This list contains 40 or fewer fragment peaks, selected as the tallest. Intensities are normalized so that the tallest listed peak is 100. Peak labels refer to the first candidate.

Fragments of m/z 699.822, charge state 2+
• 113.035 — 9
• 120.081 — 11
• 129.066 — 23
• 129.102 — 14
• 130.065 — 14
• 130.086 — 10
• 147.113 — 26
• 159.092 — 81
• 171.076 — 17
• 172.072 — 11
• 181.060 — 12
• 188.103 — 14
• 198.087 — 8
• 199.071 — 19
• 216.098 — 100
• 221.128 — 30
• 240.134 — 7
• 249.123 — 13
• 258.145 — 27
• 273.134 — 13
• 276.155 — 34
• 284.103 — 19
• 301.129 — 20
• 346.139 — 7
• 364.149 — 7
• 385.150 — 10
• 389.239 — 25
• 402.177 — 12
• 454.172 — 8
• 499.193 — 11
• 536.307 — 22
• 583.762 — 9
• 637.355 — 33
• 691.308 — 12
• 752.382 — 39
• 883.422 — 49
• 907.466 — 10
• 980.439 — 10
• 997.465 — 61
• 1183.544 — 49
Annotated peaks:
* 147.11 = y1 +K
* 276.16 = y2 +E
* 389.24 = y3 +I
* 536.31 = y4 +F
* 637.36 = y5 +T
* 752.38 = y6 +D
* 883.42 = y7 +M
* 997.47 = y8 +N
* 1183.54 = y9 +W
* 216.10 = b2 +TN
* 402.18 = b3 +W
* 129.10 = y1-H2O
* 130.09 = y1-NH3
* 258.15 = y2-H2O
* 980.44 = y8-NH3
* 583.76 = y9-NH3^2
* 198.09 = b2-H2O
* 199.07 = b2-NH3
* 385.15 = b3-NH3
* 499.19 = b4-NH3
* 188.10 = a2
* 691.31 = p-NH3^2
* 221.13 = int(TF-CO)
* 249.12 = int(TF)
* 273.13 = int(NW-CO)
* 301.13 = int(NW)
* 346.14 = int(DTF-H2O)
* 364.15 = int(DTF)
* 120.08 = immonium F
* 159.09 = immonium W
Interpretation: TNWNMDTFIEK [0.99]
Chemical formula: C62H91N15O20S
Cleavages seen: 9 of 10
From protein: GMP synthase [glutamine-hydrolyzing] (A0A0F7SW37)
Residues: 211-221
Species: Phaffia rhodozyma
Neutral mass: 1397.629 Da

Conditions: Species sampled: Phaffia rhodozyma. Sample details: strain: CBS 6938; genotype: wild type; material: cells; time: 12 h culture; extract: K-ε-GG ubiquitin remnant peptide enrichment. For digestion, trypsin was used. Tandem mass spectra were obtained on Q Exactive HF-X by means of HCD fragmentation.